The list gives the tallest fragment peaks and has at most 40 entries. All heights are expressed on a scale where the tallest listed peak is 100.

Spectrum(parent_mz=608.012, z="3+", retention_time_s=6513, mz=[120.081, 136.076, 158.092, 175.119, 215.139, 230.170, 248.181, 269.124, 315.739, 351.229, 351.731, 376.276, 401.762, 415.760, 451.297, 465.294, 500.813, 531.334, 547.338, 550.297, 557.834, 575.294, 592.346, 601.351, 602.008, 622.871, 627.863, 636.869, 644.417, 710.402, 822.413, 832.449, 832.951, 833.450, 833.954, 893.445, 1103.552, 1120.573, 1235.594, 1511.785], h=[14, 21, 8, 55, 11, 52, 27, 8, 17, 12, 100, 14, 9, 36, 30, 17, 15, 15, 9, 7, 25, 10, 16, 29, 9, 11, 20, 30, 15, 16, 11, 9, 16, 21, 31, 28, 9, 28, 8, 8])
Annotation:
| m/z | ion |
|---|---|
| 175.119 | y1 +R |
| 550.297 | y4 +FVE |
| 822.413 | y7 +NSA |
| 893.445 | y8 +A |
| 1120.573 | y10 +QV |
| 1235.594 | y11 +D |
| 351.731 | b2(2+) +[+229.1629]-K[+229.1629]D |
| 415.760 | b3(2+) +Q |
| 465.294 | b4(2+) +V |
| 500.813 | b5(2+) +A |
| 557.834 | b6(2+) +N |
| 601.351 | b7(2+) +S |
| 636.869 | b8(2+) +A |
| 710.402 | b9(2+) +F |
| 158.092 | y1-NH3 |
| 1103.552 | y10-NH3 |
| 592.346 | b7-H2O(2+) |
| 627.863 | b8-H2O(2+) |
| 602.008 | precursor-H2O(3+) |
| 120.081 | immonium F |
| 230.170 | intact tag |
Possible identities: {"[+229.1629]-K[+229.1629]DQVANSAFVER": 0.99}
PTMs: a TMT 6/10/11-plex tag on the N-terminus and a TMT 6/10/11-plex tag on K1
Share of listed intensity explained: 64%
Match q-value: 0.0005
Protein's organism: Homo sapiens
Order not shown by the fragments: V10-E11

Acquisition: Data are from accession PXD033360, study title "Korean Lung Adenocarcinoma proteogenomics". The sample was sourced from Homo sapiens. The sample: material: lung tissue; clinical group: never-smoker lung adenocarcinoma without EGFR or ALK alteration; extract: tryptic peptides, high-pH reversed-phase fraction, global proteome; fraction: 22. The enzyme used for digestion was trypsin. Instrument used: Q Exactive. Fragmentation used: HCD.